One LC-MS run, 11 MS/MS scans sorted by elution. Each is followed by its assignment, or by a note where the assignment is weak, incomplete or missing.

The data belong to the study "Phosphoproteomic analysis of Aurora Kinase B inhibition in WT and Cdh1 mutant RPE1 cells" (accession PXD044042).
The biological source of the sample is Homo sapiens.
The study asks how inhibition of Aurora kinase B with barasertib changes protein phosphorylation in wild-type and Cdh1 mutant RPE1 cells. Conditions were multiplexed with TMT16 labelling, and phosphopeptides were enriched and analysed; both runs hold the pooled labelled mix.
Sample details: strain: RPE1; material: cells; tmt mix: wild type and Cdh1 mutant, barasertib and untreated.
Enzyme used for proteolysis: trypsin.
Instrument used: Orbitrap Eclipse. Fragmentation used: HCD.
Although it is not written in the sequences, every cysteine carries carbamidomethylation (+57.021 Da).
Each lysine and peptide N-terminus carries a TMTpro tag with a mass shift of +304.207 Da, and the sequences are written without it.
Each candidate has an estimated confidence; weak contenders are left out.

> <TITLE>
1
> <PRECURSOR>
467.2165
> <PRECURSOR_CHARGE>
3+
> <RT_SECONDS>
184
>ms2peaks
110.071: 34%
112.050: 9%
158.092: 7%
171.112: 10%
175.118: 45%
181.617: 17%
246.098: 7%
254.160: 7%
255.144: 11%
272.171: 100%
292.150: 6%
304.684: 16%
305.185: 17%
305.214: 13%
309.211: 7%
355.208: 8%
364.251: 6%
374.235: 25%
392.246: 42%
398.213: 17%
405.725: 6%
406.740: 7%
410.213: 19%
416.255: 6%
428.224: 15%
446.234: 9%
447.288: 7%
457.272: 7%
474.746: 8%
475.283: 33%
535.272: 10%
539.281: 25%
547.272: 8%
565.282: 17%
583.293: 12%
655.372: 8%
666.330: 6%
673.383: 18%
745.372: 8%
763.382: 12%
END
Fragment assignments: 175.12: y1+ +R, 272.17: y2+ +P, 446.23: y4+ +SS, 583.29: y5+ +H, 292.15: y5++, 392.25: b1+ +S, 539.28: b2+ +M[Oxidation], 158.09: y1-NH3+, 254.16: y2-H2O+, 255.14: y2-NH3+, 428.22: y4-H2O+, 565.28: y5-H2O+, 666.33: y6-H3PO4+, 763.38: y7-H3PO4+, 475.28: b2-CH4SO+, 364.25: a1+, 110.07: H immonium, 305.21: intact tag
Possible sequences:
  SM[Oxidation]PT[Phospho]HSSPR (confidence 70%)
  SM[Oxidation]PTHSS[Phospho]PR (confidence 25%)
The peaks do not settle the modification site.
Neutral mass: 1398.628 Da

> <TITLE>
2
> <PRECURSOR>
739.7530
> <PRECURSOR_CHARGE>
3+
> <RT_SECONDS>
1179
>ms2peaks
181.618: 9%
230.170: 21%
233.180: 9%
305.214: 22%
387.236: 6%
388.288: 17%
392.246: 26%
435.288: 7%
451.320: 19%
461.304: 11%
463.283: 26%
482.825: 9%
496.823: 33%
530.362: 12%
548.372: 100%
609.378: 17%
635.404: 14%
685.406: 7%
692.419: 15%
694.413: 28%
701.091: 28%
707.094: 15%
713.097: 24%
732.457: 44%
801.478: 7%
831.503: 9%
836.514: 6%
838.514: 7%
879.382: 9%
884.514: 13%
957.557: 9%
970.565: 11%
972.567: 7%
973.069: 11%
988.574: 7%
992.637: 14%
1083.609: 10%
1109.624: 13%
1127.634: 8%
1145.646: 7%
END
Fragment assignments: 451.32: y1+ +K, 548.37: y2+ +P, 635.40: y3+ +S, 732.46: y4+ +P, 392.25: b1+ +S, 463.28: b2+ +A, 992.64: b4+ +PK, 496.82: b4++, 609.38: b6++ +PQ, 530.36: y2-H2O+, 801.48: y5-H3PO4+, 1127.63: y8-H3PO4+, 694.41: b8-H3PO4++, 435.29: a2+, 707.09: p-H3PO4+++, 305.21: intact tag
Possible sequences:
  SAPKPQTS[Phospho]PSPK (confidence 95%)
PTMs: phosphorylation on S8
Monoisotopic mass: 2216.2388 Da
Intensity explained: 59%
Neutral mass: 2216.237 Da

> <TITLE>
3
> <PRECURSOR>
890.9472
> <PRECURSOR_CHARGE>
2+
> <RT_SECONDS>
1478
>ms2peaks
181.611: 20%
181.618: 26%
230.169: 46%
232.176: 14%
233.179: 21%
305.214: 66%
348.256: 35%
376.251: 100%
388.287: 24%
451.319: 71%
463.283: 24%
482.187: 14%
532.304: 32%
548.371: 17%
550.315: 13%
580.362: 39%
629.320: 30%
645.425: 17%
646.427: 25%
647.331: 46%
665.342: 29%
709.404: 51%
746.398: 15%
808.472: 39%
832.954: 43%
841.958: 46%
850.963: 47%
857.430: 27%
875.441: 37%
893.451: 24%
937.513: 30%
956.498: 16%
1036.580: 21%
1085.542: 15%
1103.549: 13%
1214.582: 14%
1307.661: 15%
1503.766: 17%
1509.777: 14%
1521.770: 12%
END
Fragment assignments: 451.32: y1+ +K, 580.36: y2+ +E, 709.40: y3+ +E, 808.47: y4+ +V, 937.51: y5+ +E, 1036.58: y6+ +V, 376.25: b1+ +A, 463.28: b2+ +S, 1307.66: y9-H3PO4+, 532.30: b3-H3PO4+, 647.33: b4-H3PO4+, 746.40: b5-H3PO4+, 875.44: b6-H3PO4+, 1103.55: b8-H3PO4+, 348.26: a1+, 841.96: p-H3PO4++, 305.21: intact tag
Possible sequences:
  ASS[Phospho]DVEVEEK (confidence 99%)
PTMs: phosphorylation on S3
Monoisotopic mass: 1779.8789 Da
Intensity explained: 56%
Neutral mass: 1779.880 Da

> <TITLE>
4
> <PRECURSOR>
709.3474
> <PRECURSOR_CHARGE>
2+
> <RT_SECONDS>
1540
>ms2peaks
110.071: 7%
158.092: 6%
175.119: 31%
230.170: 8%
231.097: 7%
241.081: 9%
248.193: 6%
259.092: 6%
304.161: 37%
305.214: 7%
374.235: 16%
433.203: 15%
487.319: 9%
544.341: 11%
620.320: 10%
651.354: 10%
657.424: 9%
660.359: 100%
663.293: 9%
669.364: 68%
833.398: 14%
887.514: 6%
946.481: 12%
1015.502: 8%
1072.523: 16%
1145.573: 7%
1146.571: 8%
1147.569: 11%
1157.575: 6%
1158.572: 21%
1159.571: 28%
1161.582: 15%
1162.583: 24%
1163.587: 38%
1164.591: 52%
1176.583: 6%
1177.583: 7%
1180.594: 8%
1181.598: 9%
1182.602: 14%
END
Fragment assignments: 175.12: y1+ +R, 304.16: y2+ +E, 433.20: y3+ +E, 663.29: y5+ +TE, 833.40: y7+ +GI, 158.09: y1-NH3+, 487.32: b2-H3PO4+, 544.34: b3-H3PO4+, 657.42: b4-H3PO4+, 887.51: b6-H3PO4+, 660.36: p-H3PO4++, 305.21: intact tag
Possible sequences:
  LS[Phospho]GITEEER (confidence 85%)
  S[Phospho]LGITEEER (confidence 10%)
The peaks leave doubt about the order of one residue pair.
PTMs: phosphorylation on S2
Monoisotopic mass: 1416.6822 Da
Intensity explained: 37%
Neutral mass: 1416.680 Da

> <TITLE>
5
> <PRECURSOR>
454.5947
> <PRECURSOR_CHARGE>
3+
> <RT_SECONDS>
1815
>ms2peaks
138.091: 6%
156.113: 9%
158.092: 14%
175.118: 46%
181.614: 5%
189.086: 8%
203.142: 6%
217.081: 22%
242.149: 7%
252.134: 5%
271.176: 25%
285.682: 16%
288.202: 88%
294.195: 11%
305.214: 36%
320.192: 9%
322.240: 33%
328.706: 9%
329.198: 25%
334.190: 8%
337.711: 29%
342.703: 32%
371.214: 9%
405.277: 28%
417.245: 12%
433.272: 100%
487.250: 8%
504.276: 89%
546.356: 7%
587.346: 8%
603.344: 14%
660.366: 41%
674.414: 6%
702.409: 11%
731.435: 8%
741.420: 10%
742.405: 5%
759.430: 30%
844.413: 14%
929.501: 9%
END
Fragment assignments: 175.12: y1+ +R, 288.20: y2+ +I, 417.25: y3+ +E, 504.28: y4+ +S, 603.34: y5+ +V, 660.37: y6+ +G, 929.50: y9+ +LS[Dehydrated]S, 433.27: b1+ +Q, 546.36: b2+ +L, 702.41: b4+ +S[Dehydrated]S, 759.43: b5+ +G, 158.09: y1-NH3+, 271.18: y2-NH3+, 487.25: y4-NH3+, 741.42: b5-H2O+, 742.41: b5-NH3+, 405.28: a1+, 674.41: a4+, 731.44: a5+, 189.09: SE-CO internal, 217.08: SE internal, 305.21: intact tag
Possible sequences:
  QLS[Dehydrated]SGVSEIR (confidence 45%)
  QLSS[Dehydrated]GVSEIR (confidence 45%)
The peaks do not settle the modification site.
Neutral mass: 1360.762 Da

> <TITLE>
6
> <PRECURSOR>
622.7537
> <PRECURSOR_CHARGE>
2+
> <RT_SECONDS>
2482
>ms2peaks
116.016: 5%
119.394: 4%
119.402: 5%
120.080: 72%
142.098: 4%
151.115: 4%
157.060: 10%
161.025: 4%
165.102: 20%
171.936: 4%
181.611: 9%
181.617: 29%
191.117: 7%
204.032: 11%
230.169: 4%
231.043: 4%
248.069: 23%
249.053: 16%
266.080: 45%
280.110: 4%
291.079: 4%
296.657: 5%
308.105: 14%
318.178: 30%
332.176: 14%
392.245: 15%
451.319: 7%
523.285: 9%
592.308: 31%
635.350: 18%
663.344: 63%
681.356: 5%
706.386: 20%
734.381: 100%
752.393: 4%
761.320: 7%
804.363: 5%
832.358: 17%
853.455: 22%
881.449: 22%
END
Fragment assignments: 266.08: y2+ +CS, 392.25: b1+ +S, 523.29: b2+ +M, 761.32: b4+ +S[Phospho]A, 832.36: b5+ +A, 248.07: y2-H2O+, 592.31: b3-H3PO4+, 663.34: b4-H3PO4+, 734.38: b5-H3PO4+, 881.45: b6-H3PO4+, 804.36: a5+, 280.11: FC-CO internal, 308.11: FC internal, 120.08: F immonium
Possible sequences:
  SMS[Phospho]AAFCS (confidence 99%)
PTMs: phosphorylation on S3
Monoisotopic mass: 1243.4939 Da
Intensity explained: 61%
Neutral mass: 1243.493 Da

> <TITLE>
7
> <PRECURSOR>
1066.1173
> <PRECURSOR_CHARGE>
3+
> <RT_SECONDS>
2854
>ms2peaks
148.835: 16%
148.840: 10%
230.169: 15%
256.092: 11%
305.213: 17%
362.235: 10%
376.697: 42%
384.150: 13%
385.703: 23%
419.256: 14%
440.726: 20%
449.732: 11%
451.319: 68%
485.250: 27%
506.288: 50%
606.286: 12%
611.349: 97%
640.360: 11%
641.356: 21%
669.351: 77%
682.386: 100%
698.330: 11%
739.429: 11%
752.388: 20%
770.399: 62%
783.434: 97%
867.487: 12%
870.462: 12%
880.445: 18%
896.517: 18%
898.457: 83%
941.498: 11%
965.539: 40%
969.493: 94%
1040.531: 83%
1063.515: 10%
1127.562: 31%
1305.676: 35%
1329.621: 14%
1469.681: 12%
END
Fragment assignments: 451.32: y1+ +K, 611.35: y2+ +C, 682.39: y3+ +A, 783.43: y4+ +T, 896.52: y5+ +L, 1063.52: y6+ +S[Phospho], 362.24: b1+ +G, 419.26: b2+ +G, 506.29: b3+ +S, 669.35: b4+ +Y, 770.40: b5+ +T, 898.46: b6+ +Q, 969.49: b7+ +A, 1040.53: b8+ +A, 1127.56: b9+ +S, 1329.62: b11+ +SD, 965.54: y6-H3PO4+, 752.39: b5-H2O+, 880.45: b6-H2O+, 1469.68: b13-H3PO4+, 641.36: a4+, 870.46: a6+, 941.50: a7+, 305.21: intact tag
Possible sequences:
  GGSYTQAASSDS[Phospho]AQGS[Phospho]DVS[Phospho]LTACK (confidence 85%)
  something unlisted (confidence 15%)
PTMs: phosphorylation on S12, phosphorylation on S16 and phosphorylation on S19
Monoisotopic mass: 3195.3367 Da
Intensity explained: 79%
Neutral mass: 3195.330 Da

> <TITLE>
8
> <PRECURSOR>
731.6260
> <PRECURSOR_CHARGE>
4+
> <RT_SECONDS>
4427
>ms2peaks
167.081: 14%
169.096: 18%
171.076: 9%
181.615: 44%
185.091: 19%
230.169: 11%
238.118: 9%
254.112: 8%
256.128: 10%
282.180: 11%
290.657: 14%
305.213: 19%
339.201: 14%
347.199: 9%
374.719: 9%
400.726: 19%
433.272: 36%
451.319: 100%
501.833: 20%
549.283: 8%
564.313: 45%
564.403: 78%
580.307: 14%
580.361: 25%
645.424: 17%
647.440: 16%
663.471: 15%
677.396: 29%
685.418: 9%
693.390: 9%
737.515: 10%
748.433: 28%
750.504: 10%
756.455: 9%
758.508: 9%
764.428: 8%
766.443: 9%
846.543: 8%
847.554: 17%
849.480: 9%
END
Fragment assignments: 451.32: y1+ +K, 564.40: y2+ +L, 663.47: y3+ +V, 750.50: y4+ +S, 847.55: y5+ +P, 433.27: b1+ +Q, 564.31: b2+ +M, 677.40: b3+ +L, 748.43: b4+ +A, 849.48: b5+ +T, 167.08: SP-H2O internal, 169.10: PA internal, 185.09: SP internal, 238.12: SPA-H2O internal, 256.13: SPA internal, 282.18: PAL internal, 305.21: intact tag
Possible sequences:
  QMLATTSPALM[Oxidation]N[Deamidated]GS[Phospho]GQSPSVLK (confidence 60%)
  QMLATTS[Phospho]PALM[Oxidation]NGSGQSPSVLK picked at isotope +1 (confidence 15%)
  something unlisted (confidence 25%)
Neutral mass: 2922.475 Da

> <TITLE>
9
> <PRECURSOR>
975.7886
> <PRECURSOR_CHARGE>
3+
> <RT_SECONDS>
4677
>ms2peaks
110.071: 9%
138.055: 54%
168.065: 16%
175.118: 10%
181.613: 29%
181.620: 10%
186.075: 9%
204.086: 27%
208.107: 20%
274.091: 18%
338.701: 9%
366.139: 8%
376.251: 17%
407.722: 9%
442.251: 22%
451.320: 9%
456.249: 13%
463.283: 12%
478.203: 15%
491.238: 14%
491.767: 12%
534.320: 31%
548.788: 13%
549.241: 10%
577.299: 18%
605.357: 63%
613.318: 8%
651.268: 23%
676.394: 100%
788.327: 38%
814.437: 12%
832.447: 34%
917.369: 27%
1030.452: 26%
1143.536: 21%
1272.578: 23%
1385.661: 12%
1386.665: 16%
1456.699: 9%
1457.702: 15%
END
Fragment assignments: 175.12: y1+ +R, 491.24: y4+ +GVC, 651.27: y5+ +C, 788.33: y6+ +H, 917.37: y7+ +E, 1030.45: y8+ +L, 1143.54: y9+ +L, 1272.58: y10+ +E, 1385.66: y11+ +L, 1456.70: y12+ +A, 376.25: b1+ +A, 463.28: b2+ +S, 534.32: b3+ +A, 605.36: b4+ +A, 676.39: b5+ +A, 832.45: b7-H3PO4+, 110.07: H immonium, 1386.67: y11+ 13C, 1457.70: y12+ 13C
Possible sequences:
  ASAAASS[Phospho]PAGGGAEALELLEHCGVCR (confidence 85%)
  ASAAAS[Phospho]SPAGGGAEALELLEHCGVCR (confidence 10%)
The peaks do not settle the modification site.
PTMs: phosphorylation on S7
Monoisotopic mass: 2924.3482 Da
Intensity explained: 59%
Neutral mass: 2924.344 Da

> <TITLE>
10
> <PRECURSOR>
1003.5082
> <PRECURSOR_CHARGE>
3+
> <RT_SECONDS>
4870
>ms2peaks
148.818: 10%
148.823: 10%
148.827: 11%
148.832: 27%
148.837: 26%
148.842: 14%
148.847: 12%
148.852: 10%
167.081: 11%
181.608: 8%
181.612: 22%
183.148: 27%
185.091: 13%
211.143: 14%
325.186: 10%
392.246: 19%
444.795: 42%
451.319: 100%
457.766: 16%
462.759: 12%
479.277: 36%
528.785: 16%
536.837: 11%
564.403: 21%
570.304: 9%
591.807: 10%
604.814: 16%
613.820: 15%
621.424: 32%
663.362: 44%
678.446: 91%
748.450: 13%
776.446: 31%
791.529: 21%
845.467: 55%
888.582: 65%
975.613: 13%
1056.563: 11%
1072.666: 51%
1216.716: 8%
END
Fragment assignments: 451.32: y1+ +K, 564.40: y2+ +I, 621.42: y3+ +G, 678.45: y4+ +G, 791.53: y5+ +L, 888.58: y6+ +P, 444.80: y6++, 975.61: y7+ +S, 1072.67: y8+ +P, 536.84: y8++, 1216.72: y10+ +GS, 392.25: b1+ +S, 479.28: b2+ +S, 663.36: b4+ +PS, 776.45: b5+ +I, 845.47: b6-H3PO4+, 1056.56: b8-H3PO4+, 748.45: a5+, 167.08: SP-H2O internal, 183.15: PL-CO internal, 185.09: SP internal, 211.14: PL internal, 325.19: PLGG internal
Possible sequences:
  SSPSIS[Phospho]PNTSFTSDGSPSPLGGIK (confidence 98%)
PTMs: phosphorylation on S6
Monoisotopic mass: 3007.5037 Da
Intensity explained: 75%
Neutral mass: 3007.503 Da

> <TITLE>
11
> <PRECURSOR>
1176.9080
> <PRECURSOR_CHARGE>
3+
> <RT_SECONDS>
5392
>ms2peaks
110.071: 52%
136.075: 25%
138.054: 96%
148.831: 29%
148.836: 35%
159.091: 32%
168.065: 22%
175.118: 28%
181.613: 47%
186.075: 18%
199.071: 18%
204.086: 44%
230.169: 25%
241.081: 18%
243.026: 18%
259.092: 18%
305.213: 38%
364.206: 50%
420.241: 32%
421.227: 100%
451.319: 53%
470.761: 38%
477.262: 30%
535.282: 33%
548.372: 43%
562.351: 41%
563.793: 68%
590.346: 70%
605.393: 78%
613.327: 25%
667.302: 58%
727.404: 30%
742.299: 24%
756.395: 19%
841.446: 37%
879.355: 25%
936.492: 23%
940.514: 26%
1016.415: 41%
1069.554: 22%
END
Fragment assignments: 451.32: y1+ +K, 548.37: y2+ +P, 605.39: y3+ +G, 936.49: y6+ +TDD, 420.24: b1+ +D, 477.26: b2+ +G, 590.35: b3+ +I, 727.40: b4+ +H, 364.21: b4++, 841.45: b5+ +N, 421.23: b5++, 940.51: b6+ +V, 470.76: b6++, 1069.55: b7+ +E, 535.28: b7++, 563.79: b8++ +G, 613.33: b9++ +V, 562.35: a3+, 110.07: H immonium, 136.08: Y immonium, 159.09: W immonium, 305.21: intact tag
Possible sequences:
  DGIHNVEGVAVDWM[Oxidation]GDNLYWTDDGPK picked at isotope +1 (confidence 95%)
PTMs: oxidation on M14
Monoisotopic mass: 3526.6960 Da
Intensity explained: 62%
Neutral mass: 3527.702 Da (M+1 peak)